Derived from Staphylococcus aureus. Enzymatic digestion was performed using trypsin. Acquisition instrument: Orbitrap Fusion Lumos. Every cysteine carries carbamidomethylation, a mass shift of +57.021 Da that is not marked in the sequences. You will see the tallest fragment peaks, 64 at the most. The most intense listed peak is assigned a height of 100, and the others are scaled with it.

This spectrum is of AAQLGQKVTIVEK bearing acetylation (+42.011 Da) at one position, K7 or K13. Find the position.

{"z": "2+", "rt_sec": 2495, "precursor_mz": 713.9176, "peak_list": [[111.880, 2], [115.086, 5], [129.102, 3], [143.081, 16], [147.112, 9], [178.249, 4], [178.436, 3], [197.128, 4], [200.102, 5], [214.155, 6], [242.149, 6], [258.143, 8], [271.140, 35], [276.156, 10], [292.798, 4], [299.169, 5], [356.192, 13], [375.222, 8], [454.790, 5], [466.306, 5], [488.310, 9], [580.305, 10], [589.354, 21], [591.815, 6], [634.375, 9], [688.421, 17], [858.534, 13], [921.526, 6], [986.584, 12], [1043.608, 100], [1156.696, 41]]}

The site turns out to be K7: AAQLGQK[Acetyl]VTIVEK. Compatible with y2 at 276.156, y5 at 589.354 and y6 at 688.421: K7. Not compatible: K13.

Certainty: highly likely
Fragment matches:
| m/z | ion |
|---|---|
| 115.086 | a2 |
| 129.102 | y1-H2O |
| 143.081 | b2 |
| 147.112 | y1 |
| 200.102 | int(AQ) |
| 214.155 | int(QL-CO) |
| 242.149 | int(QL) |
| 258.143 | y2-H2O |
| 271.140 | b3 |
| 276.156 | y2 |
| 299.169 | int(QK[Acetyl]) |
| 356.192 | int(GQK[Acetyl]) |
| 375.222 | y3 |
| 488.310 | y4 |
| 589.354 | y5 |
| 688.421 | y6 |
| 858.534 | y7 |
| 986.584 | y8 |
| 1043.608 | y9 |
| 1156.696 | y10 |